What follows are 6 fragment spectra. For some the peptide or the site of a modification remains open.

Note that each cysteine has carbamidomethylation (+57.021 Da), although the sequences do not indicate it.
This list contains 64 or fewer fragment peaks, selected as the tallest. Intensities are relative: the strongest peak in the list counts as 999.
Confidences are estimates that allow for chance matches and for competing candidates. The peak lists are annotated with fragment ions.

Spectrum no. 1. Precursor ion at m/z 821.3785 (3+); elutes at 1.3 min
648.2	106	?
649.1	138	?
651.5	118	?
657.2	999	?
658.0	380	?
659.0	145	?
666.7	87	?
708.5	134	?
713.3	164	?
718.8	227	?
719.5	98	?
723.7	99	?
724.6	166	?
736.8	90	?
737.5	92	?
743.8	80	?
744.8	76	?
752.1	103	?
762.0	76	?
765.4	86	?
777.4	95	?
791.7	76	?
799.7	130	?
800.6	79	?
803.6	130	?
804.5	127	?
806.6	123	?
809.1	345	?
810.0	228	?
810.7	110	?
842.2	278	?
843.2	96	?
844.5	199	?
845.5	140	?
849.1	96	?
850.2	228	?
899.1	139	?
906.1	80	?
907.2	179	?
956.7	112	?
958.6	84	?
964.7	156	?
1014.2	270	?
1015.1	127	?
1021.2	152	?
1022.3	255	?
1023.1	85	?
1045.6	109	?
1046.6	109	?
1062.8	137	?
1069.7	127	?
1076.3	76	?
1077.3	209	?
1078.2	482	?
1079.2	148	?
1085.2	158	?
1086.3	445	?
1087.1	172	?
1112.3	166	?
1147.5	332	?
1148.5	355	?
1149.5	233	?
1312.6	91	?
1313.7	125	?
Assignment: not identified

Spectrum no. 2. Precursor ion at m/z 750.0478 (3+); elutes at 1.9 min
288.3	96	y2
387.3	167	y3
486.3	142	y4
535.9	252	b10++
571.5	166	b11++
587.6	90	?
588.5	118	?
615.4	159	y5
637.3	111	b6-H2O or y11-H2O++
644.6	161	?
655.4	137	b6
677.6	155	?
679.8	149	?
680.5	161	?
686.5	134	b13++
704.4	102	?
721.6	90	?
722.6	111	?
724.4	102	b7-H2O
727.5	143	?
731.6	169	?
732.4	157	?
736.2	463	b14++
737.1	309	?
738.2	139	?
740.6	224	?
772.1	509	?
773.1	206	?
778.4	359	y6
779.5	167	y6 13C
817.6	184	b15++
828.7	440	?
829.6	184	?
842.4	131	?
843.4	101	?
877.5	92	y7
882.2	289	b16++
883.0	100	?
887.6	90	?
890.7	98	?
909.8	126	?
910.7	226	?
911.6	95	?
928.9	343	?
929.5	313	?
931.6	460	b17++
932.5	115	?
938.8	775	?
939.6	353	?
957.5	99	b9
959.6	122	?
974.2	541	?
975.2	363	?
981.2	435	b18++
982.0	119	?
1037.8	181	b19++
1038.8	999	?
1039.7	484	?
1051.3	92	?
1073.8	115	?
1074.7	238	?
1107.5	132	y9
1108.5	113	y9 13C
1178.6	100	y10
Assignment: [+26.0157]-LDLDTASSQLADDVYEVVLR
Confidence: more likely than not, 80%

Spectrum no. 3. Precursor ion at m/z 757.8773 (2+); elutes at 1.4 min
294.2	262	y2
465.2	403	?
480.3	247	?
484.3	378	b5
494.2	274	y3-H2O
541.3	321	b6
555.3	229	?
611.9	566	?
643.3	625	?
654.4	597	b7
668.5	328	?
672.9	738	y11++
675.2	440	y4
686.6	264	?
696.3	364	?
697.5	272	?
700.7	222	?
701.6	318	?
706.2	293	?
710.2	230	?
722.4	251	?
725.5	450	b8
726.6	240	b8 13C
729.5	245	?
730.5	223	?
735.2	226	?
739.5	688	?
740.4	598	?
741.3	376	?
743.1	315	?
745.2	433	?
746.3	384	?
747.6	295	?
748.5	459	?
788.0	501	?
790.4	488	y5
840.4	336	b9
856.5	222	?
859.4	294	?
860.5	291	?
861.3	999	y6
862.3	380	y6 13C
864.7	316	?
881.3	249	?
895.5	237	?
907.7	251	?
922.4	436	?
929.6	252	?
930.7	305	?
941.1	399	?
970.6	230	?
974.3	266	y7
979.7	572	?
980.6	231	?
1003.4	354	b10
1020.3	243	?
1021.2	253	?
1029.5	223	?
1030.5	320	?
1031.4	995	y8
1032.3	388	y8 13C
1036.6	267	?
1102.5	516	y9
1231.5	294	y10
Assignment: VAIEAGIADYW[+31.9898]FK
Confidence: highly likely, 90%

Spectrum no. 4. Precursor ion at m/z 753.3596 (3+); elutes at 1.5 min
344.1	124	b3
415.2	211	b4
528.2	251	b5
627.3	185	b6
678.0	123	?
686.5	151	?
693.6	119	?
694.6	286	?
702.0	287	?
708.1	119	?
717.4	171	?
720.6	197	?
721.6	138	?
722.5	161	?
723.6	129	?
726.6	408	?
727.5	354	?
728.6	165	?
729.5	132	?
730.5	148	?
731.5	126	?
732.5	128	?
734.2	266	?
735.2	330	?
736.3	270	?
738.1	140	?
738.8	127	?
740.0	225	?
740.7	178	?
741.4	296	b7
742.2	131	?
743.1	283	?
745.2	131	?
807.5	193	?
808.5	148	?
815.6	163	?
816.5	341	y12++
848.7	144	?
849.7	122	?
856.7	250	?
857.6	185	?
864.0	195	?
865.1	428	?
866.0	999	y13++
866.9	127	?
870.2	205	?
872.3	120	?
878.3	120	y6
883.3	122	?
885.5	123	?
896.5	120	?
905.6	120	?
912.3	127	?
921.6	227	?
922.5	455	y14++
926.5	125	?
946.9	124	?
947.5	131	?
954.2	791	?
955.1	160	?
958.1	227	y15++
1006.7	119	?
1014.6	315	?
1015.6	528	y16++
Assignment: DLDAIVNEPLHYDW[+31.9898]EQLR
Confidence: more likely than not, 75%

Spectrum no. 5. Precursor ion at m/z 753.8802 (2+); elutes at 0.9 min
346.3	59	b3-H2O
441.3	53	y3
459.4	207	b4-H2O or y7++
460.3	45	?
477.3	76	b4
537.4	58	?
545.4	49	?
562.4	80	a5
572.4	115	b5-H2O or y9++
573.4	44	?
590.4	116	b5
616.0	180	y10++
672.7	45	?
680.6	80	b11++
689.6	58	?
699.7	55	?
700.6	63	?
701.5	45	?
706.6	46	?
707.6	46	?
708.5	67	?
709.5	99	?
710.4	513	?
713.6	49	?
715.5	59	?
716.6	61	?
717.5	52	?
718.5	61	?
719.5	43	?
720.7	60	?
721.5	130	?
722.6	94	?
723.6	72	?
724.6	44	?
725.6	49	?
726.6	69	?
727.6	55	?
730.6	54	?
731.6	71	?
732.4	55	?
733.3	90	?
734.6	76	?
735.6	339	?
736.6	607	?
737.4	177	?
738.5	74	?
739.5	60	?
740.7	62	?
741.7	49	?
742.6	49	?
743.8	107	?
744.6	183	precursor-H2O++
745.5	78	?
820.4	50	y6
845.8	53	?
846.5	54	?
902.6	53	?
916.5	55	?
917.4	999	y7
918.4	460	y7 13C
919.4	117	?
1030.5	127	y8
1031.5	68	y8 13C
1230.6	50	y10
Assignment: YLSLLPYTDRHQ[+0.9840]
Confidence: highly likely, 95%

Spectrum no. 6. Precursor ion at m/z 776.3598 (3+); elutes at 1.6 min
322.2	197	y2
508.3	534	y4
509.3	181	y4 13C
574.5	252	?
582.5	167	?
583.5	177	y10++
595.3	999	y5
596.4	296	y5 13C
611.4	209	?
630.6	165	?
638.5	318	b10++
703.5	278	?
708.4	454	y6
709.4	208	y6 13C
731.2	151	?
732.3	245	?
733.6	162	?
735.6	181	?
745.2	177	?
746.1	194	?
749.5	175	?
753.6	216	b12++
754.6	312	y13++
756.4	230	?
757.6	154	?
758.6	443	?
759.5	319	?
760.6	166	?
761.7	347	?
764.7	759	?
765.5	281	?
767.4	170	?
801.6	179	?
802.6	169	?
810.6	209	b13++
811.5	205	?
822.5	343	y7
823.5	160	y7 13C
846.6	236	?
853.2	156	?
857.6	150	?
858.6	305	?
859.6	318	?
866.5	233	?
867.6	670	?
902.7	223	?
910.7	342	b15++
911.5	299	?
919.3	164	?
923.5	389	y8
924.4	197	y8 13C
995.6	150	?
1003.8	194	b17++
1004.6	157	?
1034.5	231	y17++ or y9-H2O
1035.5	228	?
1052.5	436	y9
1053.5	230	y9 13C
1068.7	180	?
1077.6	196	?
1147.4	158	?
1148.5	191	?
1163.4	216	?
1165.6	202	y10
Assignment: MKDEEWN[+0.9840]DIIETNLSSVFR
Confidence: more likely than not, 75%

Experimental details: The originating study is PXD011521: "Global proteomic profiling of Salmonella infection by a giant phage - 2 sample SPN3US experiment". The peptides result from digestion with trypsin. The instrument in this experiment was LTQ Orbitrap Velos. Fragment tolerance: 0.5 m/z.